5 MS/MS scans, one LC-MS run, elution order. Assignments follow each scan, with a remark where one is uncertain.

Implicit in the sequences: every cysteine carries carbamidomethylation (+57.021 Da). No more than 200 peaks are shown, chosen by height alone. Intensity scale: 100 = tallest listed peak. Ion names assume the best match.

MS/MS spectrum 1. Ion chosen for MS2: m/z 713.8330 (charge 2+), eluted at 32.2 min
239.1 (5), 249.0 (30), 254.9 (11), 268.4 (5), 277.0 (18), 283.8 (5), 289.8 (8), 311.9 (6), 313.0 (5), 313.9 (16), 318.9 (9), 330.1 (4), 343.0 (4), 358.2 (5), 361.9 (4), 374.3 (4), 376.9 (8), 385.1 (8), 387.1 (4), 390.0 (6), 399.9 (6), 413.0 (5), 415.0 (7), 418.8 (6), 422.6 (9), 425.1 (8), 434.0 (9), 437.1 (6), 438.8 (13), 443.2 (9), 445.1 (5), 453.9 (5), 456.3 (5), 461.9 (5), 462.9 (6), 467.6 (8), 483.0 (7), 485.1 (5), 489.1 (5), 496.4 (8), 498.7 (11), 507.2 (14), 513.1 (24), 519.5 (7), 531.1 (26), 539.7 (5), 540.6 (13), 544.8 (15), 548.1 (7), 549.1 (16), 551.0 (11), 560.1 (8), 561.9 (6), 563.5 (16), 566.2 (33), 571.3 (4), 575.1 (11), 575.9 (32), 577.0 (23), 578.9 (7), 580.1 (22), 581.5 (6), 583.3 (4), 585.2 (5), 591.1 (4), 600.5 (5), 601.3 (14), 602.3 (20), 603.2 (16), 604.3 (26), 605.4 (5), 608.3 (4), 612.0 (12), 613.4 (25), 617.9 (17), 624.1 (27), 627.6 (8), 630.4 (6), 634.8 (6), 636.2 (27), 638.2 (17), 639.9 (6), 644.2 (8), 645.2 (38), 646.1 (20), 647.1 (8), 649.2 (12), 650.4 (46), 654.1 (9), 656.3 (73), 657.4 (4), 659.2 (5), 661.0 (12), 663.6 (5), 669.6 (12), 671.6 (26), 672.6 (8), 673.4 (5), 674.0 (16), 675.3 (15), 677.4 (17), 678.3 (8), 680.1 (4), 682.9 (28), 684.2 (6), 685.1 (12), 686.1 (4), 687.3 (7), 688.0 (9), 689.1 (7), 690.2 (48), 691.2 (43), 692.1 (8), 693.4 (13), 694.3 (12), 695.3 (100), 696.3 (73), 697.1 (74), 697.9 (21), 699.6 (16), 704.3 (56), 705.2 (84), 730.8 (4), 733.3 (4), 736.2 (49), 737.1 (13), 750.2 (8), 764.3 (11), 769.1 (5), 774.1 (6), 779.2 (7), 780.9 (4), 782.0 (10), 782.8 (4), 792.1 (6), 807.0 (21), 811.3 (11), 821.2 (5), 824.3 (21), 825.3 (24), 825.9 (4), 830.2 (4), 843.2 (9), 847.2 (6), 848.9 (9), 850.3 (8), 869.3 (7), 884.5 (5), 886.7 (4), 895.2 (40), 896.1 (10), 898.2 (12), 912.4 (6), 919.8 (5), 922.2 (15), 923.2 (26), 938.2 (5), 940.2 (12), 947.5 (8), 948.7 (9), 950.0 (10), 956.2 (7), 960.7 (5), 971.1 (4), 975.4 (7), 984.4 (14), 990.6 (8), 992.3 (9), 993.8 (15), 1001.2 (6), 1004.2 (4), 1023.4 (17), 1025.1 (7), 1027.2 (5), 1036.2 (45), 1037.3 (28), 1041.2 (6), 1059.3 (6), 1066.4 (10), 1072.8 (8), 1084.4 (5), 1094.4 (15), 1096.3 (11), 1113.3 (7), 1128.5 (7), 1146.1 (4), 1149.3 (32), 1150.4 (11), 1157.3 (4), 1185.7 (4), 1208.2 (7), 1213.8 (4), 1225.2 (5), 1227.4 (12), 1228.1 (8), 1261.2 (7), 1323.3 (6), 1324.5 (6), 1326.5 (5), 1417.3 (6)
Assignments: 318.9 -> y3 +SGR | 434.0 -> y4 +D | 649.2 -> y6 +SQ | 736.2 -> y7 +S | 807.0 -> y8 +A | 922.2 -> y9 +D | 1036.2 -> y10 +N | 1149.3 -> y11 +I | 575.1 -> y11++ | 277.0 -> b2 +LY | 390.0 -> b3 +I | 690.2 -> b6 +NDA | 992.3 -> b9 +SSQ | 601.3 -> b5-H2O | 602.3 -> b5-NH3 | 847.2 -> b8-NH3 | 249.0 -> a2 | 591.1 -> a5 | 704.3 -> p-H2O++ | 705.2 -> p-NH3++ | 737.1 -> y7 iso1 | 1037.3 -> y10 iso1 | 1150.4 -> y11 iso1
Assignment: LYINDASSQDSGR selected as M+1 - 0.90
Backbone bonds with an ion: 8 of 12

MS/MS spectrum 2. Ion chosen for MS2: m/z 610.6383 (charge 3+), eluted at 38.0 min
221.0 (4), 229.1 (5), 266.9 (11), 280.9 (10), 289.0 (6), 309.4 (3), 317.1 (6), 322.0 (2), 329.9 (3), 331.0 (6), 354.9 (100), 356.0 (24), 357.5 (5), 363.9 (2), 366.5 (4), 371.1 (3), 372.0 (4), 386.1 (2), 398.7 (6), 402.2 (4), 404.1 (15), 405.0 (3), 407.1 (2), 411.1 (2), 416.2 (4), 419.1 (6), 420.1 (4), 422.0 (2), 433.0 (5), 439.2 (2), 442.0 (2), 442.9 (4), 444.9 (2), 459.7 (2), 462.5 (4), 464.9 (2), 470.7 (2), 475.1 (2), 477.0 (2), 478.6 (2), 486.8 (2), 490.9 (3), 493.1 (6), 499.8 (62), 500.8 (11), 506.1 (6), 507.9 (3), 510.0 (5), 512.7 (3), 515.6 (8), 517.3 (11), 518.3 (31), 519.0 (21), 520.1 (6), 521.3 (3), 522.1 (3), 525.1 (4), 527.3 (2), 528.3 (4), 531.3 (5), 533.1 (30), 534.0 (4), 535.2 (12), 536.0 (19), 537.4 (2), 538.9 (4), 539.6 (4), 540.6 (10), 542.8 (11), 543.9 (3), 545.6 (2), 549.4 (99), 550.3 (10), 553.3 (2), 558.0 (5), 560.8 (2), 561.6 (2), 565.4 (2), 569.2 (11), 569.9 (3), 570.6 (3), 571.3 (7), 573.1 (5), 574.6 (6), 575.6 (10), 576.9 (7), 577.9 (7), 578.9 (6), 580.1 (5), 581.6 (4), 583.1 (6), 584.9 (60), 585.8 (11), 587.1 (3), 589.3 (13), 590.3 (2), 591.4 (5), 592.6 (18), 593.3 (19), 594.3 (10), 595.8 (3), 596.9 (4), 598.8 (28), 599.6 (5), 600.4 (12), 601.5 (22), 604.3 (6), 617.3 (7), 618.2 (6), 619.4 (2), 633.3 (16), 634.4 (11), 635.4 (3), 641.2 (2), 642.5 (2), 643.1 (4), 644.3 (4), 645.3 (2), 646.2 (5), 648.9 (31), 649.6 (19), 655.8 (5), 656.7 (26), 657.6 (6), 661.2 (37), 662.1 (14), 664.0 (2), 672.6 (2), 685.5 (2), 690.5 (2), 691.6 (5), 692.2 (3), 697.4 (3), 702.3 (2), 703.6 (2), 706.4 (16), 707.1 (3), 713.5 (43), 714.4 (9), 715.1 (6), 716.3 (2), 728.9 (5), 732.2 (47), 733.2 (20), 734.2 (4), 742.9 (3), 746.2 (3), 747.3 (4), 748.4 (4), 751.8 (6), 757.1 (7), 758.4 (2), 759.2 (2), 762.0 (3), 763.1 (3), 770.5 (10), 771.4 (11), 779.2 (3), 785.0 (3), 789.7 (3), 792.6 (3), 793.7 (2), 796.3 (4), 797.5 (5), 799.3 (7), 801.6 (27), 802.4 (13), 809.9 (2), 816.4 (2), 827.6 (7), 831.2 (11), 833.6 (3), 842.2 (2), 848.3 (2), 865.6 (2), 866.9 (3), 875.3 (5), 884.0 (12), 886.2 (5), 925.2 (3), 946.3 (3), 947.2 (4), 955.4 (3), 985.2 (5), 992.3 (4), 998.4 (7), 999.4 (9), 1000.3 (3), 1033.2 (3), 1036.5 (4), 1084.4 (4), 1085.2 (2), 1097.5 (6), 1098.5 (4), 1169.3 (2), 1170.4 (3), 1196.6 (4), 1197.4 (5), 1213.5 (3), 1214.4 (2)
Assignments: 404.1 -> y4 | 533.1 -> y5 +E | 661.2 -> y6 +Q | 732.2 -> y7 +A | 831.2 -> y8 +V | 946.3 -> y9 +D | 517.3 -> y10++ +S | 598.8 -> y11++ +Y | 633.3 -> b5 | 998.4 -> b8 +YSD | 499.8 -> b8++ | 1097.5 -> b9 +V | 549.4 -> b9++ | 584.9 -> b10++ +A | 648.9 -> b11++ +Q | 713.5 -> b12++ +E | 771.4 -> b13++ +D | 405.0 -> y4 iso1 | 534.0 -> y5 iso1 | 662.1 -> y6 iso1 | 733.2 -> y7 iso1 | 1098.5 -> b9 iso1
Assignment: RHILIYSDVAQEDGGR selected as M+1 - 0.90
Backbone bonds with an ion: 9 of 15

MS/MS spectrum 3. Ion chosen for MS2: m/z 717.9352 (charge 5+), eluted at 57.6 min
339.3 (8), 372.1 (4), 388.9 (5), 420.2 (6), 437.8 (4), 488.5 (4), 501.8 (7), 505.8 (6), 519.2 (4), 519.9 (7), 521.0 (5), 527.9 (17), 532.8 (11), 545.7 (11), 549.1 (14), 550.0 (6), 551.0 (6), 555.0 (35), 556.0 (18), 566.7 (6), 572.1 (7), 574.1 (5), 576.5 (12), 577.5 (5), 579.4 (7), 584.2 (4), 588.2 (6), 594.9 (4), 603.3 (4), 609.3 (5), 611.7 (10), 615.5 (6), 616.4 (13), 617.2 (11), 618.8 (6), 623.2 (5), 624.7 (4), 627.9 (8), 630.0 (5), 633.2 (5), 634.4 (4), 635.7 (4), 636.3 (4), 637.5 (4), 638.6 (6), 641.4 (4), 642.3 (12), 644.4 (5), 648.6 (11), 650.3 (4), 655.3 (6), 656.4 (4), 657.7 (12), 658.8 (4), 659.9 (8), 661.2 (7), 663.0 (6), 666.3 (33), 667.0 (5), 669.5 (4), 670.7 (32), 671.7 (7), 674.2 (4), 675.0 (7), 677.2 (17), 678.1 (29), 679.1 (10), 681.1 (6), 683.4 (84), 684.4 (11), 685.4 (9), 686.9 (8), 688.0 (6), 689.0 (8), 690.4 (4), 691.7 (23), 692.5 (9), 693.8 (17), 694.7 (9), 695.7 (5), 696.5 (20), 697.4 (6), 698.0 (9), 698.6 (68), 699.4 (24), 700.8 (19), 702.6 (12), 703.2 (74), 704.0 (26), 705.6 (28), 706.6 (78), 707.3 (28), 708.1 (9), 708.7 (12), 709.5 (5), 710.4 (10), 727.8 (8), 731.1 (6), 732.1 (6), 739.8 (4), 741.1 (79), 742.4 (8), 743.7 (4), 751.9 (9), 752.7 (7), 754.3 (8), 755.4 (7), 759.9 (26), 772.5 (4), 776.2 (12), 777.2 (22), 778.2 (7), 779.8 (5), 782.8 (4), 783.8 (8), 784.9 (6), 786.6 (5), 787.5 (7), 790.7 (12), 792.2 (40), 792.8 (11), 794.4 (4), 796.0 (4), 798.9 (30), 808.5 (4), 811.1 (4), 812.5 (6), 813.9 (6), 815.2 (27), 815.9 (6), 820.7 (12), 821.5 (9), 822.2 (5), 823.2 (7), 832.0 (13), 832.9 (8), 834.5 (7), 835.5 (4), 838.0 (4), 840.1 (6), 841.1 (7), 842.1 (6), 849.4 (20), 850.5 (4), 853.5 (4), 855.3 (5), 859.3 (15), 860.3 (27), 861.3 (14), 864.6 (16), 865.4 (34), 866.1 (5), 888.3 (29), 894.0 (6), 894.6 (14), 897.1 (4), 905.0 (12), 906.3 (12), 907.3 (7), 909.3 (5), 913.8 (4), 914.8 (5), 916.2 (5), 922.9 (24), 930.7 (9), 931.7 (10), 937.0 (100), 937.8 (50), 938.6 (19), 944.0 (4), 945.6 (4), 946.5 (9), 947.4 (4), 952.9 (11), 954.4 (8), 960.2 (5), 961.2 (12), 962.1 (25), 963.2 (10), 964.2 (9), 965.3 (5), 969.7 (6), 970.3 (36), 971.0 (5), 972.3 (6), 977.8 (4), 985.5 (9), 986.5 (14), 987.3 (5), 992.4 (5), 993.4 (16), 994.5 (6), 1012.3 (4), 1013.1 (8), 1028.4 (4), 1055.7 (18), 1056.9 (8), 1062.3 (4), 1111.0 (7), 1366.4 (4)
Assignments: 420.2 -> y3 +LCK | 678.1 -> y5 +Q[Deamidated]E | 777.2 -> y6 +V | 906.3 -> y7 +E | 993.4 -> y8 +S | 865.4 -> y15++ | 962.1 -> y17++ +PP | 751.9 -> b12++ | 832.0 -> b13++ +C | 985.5 -> b16++ +PPL | 703.2 -> b17+++ +H | 792.2 -> b20+++ +IPG | 937.0 -> b24+++ | 970.3 -> b25+++ +V | 683.4 -> b11++ or y12++ | 741.1 -> y19+++ or b18+++ | 679.1 -> y5 iso1 | 778.2 -> y6 iso1 | 907.3 -> y7 iso1 | 994.5 -> y8 iso1
Assignment: RESEKENYLSEHCPPLHIPGSMSEVQ[Deamidated]ELCK selected as M+1 - 0.85
Backbone bonds with an ion: 11 of 29

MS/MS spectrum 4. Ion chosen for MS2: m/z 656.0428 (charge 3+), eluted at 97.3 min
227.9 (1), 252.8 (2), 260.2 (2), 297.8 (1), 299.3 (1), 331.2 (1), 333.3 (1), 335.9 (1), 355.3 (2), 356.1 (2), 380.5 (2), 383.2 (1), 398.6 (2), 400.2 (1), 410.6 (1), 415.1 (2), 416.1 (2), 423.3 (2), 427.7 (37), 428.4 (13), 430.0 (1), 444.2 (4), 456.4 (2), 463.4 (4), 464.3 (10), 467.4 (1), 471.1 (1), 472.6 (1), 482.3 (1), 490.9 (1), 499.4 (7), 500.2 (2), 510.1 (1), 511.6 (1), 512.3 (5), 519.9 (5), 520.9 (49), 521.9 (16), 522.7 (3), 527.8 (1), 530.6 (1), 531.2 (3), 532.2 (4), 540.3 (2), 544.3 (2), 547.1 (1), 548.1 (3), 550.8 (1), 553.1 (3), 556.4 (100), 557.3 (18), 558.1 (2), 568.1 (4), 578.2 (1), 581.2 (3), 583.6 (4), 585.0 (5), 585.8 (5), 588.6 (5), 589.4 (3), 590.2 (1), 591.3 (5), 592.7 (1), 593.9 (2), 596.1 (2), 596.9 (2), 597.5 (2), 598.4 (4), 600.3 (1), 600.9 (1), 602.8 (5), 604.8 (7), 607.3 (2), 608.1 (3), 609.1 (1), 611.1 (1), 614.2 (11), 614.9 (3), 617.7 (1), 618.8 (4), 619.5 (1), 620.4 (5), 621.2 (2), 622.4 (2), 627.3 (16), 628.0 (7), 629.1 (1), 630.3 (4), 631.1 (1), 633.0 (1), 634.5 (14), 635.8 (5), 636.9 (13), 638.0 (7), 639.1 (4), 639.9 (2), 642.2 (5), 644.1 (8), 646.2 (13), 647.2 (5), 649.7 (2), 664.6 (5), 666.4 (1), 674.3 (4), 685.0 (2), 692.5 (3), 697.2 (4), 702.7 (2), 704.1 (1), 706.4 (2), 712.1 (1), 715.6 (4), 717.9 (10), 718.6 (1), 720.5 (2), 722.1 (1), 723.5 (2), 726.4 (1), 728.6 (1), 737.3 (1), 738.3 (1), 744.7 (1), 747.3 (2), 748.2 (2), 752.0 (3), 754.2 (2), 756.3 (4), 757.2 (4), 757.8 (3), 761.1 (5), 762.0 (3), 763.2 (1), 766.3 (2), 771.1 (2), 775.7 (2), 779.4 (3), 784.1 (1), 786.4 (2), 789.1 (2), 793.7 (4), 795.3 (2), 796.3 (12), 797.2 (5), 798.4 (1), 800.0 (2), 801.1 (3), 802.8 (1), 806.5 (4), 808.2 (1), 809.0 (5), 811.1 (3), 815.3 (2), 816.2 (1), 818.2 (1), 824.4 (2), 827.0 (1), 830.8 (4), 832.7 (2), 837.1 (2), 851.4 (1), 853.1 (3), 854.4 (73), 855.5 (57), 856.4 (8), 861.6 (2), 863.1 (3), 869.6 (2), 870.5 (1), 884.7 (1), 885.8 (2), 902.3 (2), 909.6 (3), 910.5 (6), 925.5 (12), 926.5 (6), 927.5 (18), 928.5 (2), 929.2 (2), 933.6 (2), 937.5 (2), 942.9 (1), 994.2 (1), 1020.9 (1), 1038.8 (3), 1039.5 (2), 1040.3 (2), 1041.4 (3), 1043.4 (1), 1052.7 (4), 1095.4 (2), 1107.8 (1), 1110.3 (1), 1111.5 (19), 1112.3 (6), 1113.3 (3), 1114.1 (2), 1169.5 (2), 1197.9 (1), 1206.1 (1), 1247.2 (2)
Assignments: 531.2 -> y5 | 644.1 -> y6 +I | 854.4 -> y8 +PL | 427.7 -> y8++ | 925.5 -> y9 +A | 1038.8 -> y10 +L | 634.5 -> y12++ +VM | 697.2 -> b6 | 796.3 -> b7 +V | 927.5 -> b8 +M | 464.3 -> b8++ | 520.9 -> b9++ +L | 1111.5 -> b10 +A | 556.4 -> b10++ | 717.9 -> b13++ +PLI | 627.3 -> y6-NH3 | 797.2 -> b7 iso1 | 928.5 -> b8 iso1
Assignment: IN[Deamidated]QDPQVMLAPLISIALK selected as M+1 - 0.75; or INQ[Deamidated]DPQVMLAPLISIALK selected as M+1 - 0.15

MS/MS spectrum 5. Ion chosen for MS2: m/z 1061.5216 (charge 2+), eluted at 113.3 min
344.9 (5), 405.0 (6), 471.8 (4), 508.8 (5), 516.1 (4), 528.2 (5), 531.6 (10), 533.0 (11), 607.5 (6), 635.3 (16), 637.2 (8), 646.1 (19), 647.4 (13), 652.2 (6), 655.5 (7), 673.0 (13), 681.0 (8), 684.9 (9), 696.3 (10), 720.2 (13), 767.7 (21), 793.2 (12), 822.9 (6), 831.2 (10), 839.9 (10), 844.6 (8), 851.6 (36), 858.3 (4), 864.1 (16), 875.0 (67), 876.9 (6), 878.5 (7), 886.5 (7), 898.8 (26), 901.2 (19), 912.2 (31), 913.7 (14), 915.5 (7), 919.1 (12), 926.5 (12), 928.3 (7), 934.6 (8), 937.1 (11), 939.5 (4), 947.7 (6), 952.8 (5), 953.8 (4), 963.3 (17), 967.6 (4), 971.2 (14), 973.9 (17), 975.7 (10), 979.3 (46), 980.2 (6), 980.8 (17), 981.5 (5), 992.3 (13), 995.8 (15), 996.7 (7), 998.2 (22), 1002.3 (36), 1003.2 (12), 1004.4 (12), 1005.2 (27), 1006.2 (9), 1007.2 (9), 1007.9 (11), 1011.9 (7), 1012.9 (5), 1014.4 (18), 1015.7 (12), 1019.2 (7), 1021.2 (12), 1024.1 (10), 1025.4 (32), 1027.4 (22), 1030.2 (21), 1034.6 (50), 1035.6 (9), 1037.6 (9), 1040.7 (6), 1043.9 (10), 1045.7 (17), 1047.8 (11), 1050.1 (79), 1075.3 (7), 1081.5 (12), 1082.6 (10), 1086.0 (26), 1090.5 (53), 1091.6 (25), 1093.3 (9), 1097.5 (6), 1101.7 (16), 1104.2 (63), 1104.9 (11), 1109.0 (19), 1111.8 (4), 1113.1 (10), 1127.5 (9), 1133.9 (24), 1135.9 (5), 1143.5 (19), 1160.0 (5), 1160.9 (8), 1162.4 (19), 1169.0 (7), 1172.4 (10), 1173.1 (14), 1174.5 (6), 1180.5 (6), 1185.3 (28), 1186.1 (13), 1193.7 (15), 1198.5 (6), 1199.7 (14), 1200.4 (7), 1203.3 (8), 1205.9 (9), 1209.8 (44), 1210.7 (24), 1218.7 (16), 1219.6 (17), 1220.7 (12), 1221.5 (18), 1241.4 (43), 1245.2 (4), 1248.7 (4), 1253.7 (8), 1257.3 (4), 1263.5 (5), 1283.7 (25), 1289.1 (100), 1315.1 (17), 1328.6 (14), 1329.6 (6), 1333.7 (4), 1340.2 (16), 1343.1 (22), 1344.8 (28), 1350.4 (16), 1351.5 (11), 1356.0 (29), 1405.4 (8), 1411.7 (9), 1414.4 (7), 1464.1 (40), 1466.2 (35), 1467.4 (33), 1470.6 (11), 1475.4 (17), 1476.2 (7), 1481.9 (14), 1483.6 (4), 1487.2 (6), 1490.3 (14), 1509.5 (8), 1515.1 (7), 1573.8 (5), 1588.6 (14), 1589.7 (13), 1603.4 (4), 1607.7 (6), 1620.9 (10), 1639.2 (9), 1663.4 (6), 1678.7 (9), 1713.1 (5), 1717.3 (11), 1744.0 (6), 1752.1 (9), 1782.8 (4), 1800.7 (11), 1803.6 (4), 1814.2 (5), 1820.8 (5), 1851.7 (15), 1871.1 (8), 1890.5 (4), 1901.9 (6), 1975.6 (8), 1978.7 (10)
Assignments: nothing assigned
Assignment: no confident match

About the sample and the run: Proteins were subjected to digestion with trypsin. Tandem mass spectra were obtained by CID. Fragment masses are of low resolution, good to about 0.5 m/z.